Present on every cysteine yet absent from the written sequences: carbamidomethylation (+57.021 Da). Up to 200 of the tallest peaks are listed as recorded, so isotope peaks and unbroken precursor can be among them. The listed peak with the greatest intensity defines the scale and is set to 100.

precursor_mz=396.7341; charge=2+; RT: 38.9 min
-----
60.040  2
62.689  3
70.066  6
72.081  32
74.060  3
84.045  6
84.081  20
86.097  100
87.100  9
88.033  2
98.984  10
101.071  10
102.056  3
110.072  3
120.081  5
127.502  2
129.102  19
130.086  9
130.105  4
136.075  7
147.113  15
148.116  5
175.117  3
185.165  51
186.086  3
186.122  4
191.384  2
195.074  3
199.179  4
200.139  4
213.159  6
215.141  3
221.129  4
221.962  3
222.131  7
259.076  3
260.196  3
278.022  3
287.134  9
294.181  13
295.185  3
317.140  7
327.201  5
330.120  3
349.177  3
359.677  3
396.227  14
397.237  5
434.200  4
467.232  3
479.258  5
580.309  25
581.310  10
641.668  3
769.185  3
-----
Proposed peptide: LVTGQFK (good, 90%)
Mods: none
Chemical formula: C37H61N9O10
Intensity explained: 73%
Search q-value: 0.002
Residues the ladder does not order: L1-V2, G4-Q5
Labelled peaks: imm V = 72.081, imm T = 74.060, imm Q-NH3 = 84.045, imm K-NH3 = 84.081, imm L/I = 86.097, imm L/I M+1 = 87.100, imm Q = 101.071, imm F = 120.081, y1-H2O = 129.102, y1-NH3 = 130.086, y1-H2O M+1 = 130.105, y1 = 147.113, y1 M+1 = 148.116, a2 = 185.165, internal GQ = 186.086, b2 = 213.159, internal TGQ = 287.134, y2 = 294.181, y2 M+1 = 295.185, internal TGQF = 434.200, y4 = 479.258, y5 = 580.309, y5 M+1 = 581.310

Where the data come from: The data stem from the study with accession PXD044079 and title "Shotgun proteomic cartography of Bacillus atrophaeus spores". The sample was prepared from Bacillus atrophaeus ATCC 9372. Sample details: strain: ATCC 9372; material: spores; extract: SDS-PAGE single band, trypsin digest. Proteins were proteolysed with trypsin. The mass spectrometer used for acquisition was Q Exactive HF.